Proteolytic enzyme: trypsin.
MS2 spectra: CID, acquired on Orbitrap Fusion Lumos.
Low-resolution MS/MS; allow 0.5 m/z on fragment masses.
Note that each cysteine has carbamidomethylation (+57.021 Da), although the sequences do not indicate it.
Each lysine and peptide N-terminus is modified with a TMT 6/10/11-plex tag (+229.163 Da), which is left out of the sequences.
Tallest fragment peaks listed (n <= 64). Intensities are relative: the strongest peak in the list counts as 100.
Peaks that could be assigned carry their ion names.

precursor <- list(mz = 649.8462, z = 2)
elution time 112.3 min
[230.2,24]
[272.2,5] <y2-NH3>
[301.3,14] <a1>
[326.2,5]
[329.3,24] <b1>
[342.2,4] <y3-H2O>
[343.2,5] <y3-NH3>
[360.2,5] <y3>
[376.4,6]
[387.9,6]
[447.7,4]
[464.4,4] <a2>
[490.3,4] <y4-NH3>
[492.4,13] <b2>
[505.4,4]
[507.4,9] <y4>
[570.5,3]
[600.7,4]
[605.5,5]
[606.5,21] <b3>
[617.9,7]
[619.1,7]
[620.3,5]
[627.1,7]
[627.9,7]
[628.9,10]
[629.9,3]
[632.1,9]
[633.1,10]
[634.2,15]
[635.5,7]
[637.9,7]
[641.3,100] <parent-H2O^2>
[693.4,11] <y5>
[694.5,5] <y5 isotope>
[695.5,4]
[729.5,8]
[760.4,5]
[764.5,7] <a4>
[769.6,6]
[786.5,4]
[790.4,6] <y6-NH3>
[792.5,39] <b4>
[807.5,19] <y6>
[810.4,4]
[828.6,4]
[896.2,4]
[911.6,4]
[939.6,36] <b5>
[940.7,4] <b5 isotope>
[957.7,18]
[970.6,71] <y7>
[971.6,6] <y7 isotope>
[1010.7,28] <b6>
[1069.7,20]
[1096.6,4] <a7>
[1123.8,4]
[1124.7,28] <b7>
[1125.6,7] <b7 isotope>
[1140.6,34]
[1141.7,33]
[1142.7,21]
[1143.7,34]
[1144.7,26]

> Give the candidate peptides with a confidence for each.
1) VYNWFANR, 99%

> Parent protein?
Homeobox-containing protein 1 (HMBOX1, Q6NT76), residues 326 to 333; the same sequence is also encoded elsewhere (other genes: 2).

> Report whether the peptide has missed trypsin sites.
Missed cleavages: none.